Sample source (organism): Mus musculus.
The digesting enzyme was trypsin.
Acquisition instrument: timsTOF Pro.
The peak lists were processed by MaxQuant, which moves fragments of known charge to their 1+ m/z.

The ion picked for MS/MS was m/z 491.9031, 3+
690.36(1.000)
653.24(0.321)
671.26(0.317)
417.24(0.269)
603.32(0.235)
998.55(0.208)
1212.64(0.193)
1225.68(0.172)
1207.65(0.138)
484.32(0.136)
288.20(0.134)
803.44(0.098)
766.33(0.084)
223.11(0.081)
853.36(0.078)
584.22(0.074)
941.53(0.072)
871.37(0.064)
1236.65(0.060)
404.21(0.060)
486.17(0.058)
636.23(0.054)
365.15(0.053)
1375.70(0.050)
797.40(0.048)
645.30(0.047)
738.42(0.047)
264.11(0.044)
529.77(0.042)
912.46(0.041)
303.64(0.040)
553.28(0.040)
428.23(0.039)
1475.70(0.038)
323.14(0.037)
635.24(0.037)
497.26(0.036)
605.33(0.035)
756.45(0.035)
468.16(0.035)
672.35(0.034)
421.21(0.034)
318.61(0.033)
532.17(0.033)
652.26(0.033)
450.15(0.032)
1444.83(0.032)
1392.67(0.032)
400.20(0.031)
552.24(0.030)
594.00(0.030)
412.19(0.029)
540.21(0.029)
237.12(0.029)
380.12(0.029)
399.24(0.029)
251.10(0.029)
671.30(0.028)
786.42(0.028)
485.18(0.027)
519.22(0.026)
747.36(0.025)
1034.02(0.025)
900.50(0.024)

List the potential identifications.
1. NAHC(+57.02)TSISWELR (99%)

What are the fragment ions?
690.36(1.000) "y5"
653.24(0.321) "b6-H2O"
671.26(0.317) "b6"
417.24(0.269) "y3"
603.32(0.235) "y4"
998.55(0.208) "n/a"
1212.64(0.193) "n/a"
1225.68(0.172) "n/a"
1207.65(0.138) "n/a"
484.32(0.136) "n/a"
288.20(0.134) "y2"
803.44(0.098) "y6"
766.33(0.084) "b7-H2O"
223.11(0.081) "n/a"
853.36(0.078) "b8-H2O"
584.22(0.074) "b5"
941.53(0.072) "n/a"
871.37(0.064) "b8"
1236.65(0.060) "n/a"
404.21(0.060) "n/a"
486.17(0.058) "internal HC(+57.02)TS"
636.23(0.054) "n/a"
365.15(0.053) "n/a"
1375.70(0.050) "n/a"
797.40(0.048) "n/a"
645.30(0.047) "n/a"
738.42(0.047) "n/a"
264.11(0.044) "n/a"
529.77(0.042) "n/a"
912.46(0.041) "n/a"
303.64(0.040) "n/a"
553.28(0.040) "n/a"
428.23(0.039) "n/a"
1475.70(0.038) "n/a"
323.14(0.037) "b3"
635.24(0.037) "n/a"
497.26(0.036) "n/a"
605.33(0.035) "n/a"
756.45(0.035) "n/a"
468.16(0.035) "n/a"
672.35(0.034) "y5-H2O"
421.21(0.034) "n/a"
318.61(0.033) "n/a"
532.17(0.033) "n/a"
652.26(0.033) "n/a"
450.15(0.032) "n/a"
1444.83(0.032) "n/a"
1392.67(0.032) "n/a"
400.20(0.031) "n/a"
552.24(0.030) "n/a"
594.00(0.030) "n/a"
412.19(0.029) "n/a"
540.21(0.029) "n/a"
237.12(0.029) "n/a"
380.12(0.029) "n/a"
399.24(0.029) "y3-H2O"
251.10(0.029) "n/a"
671.30(0.028) "n/a"
786.42(0.028) "n/a"
485.18(0.027) "n/a"
519.22(0.026) "n/a"
747.36(0.025) "n/a"
1034.02(0.025) "n/a"
900.50(0.024) "n/a"

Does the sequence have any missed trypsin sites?
None.

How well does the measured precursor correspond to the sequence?
The calculated m/z comes out at 491.9016, for an error of +3.0 ppm.

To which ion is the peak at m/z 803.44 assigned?
Ion y6 is the peak at m/z 803.44: the last 6 residues (ISWELR), charge 1+.

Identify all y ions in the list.
y2, y3, y4, y5 and y6.